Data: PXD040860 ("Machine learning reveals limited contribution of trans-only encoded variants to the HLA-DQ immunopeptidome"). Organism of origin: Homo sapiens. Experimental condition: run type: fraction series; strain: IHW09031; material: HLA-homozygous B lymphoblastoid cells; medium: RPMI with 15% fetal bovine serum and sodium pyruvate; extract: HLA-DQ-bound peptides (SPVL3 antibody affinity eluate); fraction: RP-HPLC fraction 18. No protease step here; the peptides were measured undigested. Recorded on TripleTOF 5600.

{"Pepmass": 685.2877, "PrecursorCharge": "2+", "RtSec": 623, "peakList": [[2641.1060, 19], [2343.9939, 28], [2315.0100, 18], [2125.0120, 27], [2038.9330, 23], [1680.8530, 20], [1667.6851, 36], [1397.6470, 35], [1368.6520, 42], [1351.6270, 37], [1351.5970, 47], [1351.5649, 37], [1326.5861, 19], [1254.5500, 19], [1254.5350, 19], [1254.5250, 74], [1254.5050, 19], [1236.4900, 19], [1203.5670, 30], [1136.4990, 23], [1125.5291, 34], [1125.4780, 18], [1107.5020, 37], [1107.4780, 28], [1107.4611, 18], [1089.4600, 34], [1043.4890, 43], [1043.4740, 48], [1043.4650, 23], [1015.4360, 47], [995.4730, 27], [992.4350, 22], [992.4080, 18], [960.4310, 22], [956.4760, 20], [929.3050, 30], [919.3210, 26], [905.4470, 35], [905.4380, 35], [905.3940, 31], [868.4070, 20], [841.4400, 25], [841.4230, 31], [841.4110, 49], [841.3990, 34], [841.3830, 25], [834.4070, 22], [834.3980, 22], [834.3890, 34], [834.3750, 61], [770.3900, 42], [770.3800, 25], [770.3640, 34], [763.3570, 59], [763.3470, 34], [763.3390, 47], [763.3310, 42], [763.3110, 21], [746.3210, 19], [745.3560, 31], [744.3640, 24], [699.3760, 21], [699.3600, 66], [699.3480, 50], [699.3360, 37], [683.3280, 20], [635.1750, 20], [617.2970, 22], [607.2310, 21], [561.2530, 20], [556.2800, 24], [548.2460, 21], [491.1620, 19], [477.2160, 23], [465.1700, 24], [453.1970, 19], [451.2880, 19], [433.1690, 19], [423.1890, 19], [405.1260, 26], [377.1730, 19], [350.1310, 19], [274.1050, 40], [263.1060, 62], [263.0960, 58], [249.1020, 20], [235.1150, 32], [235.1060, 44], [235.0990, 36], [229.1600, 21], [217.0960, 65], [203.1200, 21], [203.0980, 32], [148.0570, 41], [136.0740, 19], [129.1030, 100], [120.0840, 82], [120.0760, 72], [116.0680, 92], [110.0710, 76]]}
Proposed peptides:
- FDSDAASQRM(ox)EP - confident
Elemental formula: C55H84N16O23S
Precursor mass error: -0.5 ppm
Bond coverage: 8 of 11
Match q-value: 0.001
Protein's organism: Homo sapiens
Order taken from the database: F1-D2, S7-Q8, R9-M10
Annotation: 116.0680 is y1, 120.0840 is a1, 235.1060 is a2, 263.1060 is b2, 274.1050 is int SDA, 350.1310 is b3, 453.1970 is y8++, 465.1700 is b4, 548.2460 is y4, 607.2310 is b6, 699.3360 is y6-CH4SO, 745.3560 is y6-H2O, 746.3210 is y6-NH3, 763.3390 is y6, 770.3800 is y7-CH4SO, 834.3750 is y7, 841.4110 is y8-CH4SO, 905.3940 is y8, 960.4310 is b9-H2O, 1043.4740 is y10-CH4SO, 1089.4600 is y10-H2O, 1107.4611 is b10-H2O, 1107.4780 is y10, 1125.4780 is b10, 1236.4900 is b11-H2O, 1254.5050 is b11